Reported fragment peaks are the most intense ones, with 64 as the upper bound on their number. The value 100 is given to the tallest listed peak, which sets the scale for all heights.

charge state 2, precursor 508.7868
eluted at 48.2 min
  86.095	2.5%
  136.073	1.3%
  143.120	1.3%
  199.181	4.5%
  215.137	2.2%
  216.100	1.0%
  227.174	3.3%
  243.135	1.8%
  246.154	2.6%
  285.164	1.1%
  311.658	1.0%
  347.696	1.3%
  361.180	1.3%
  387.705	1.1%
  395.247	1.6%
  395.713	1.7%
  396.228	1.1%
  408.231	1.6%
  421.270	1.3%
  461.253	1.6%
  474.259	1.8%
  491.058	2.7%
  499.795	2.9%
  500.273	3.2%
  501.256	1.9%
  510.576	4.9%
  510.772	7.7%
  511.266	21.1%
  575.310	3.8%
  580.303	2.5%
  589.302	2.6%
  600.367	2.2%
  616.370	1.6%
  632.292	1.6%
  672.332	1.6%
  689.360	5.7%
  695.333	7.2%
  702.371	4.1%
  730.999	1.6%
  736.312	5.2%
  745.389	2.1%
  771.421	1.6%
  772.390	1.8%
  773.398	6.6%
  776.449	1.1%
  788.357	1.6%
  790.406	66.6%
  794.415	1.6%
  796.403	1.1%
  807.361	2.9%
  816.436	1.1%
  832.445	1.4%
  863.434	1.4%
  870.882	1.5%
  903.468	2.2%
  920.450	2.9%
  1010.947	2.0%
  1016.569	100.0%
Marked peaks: L/I immonium (86.095); a2 (199.181); b2 (227.174); y2 (246.154); y3 (361.180); y7^2 (395.713); y4 (474.259); p-18^2 (499.795); p-17^2 (500.273); y5 (575.310); y6-17 (672.332); y6 (689.360); b7 (771.421); y7-18 (772.390); y7 (790.406); p (1016.569)
Top candidate: LLTNTIDAR, very strong, 99%
Modifications: none | Error: -7.0 ppm | Matched intensity: 64% | Stretches of unproven order: A8-R9

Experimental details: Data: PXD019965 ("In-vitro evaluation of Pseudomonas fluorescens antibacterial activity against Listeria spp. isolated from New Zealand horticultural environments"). The sample was obtained from Pseudomonas fluorescens. Sample details: material: cells; medium: BHI broth; time: 24 h growth; extract: whole-cell lysate, tryptic digest. Protein digestion was performed with trypsin. For these measurements the instrument was TripleTOF 6600.